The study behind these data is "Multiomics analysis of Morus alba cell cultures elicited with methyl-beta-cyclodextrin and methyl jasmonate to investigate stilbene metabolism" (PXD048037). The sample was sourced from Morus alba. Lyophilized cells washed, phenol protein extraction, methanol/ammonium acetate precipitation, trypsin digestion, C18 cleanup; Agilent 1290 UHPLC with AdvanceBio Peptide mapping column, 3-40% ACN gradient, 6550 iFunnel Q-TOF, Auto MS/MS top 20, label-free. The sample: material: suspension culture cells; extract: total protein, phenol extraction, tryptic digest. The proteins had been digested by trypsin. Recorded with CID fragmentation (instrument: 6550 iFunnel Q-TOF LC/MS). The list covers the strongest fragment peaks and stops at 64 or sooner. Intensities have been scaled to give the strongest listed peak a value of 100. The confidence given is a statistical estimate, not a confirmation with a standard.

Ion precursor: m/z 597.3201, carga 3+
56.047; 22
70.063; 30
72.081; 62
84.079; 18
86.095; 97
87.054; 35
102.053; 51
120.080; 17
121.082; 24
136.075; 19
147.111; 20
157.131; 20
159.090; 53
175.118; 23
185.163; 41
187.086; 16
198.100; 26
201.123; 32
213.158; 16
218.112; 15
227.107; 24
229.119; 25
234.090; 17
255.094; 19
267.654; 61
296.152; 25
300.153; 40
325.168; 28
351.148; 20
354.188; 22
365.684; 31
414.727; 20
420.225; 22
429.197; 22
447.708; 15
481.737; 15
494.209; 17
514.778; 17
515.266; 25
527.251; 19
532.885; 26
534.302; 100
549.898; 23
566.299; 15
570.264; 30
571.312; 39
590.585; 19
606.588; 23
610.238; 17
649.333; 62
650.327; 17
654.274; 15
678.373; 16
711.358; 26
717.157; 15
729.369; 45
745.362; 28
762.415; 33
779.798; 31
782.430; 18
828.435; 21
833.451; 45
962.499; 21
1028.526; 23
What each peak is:
y1 +R	175.118
y4 +PYV	534.302
y4 2+	267.654
y5 +D	649.333
y5 2+	325.168
y6 +L	762.415
y7 +A	833.451
y8 +E	962.499
b7	729.369
b8 +V	828.435
b8 2+	414.727
b10 +EA	1028.526
b11 2+ +L	571.312
y3-NH3	420.225
b7-H2O	711.358
a1	102.053
internal ID-CO	201.123
internal ID	229.119
internal AVE	300.153
internal EALD	429.197
imm(P)	70.063
imm(V)	72.081
imm(L/I)	86.095
imm(Y)	136.075
Peptide: EKIDTAAVEALDPYVR (prob. 0.90)
PTMs: none; Molecular formula: C79H128N20O27; Monoisotopic mass: 1788.9258 Da; Precursor error: +7.1 ppm; Intensity explained: 52%; Bond coverage: 7 of 15; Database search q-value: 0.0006; Observed mass: 1788.938 Da; Order not fixed by the main ion series: E1-A7, P13-V15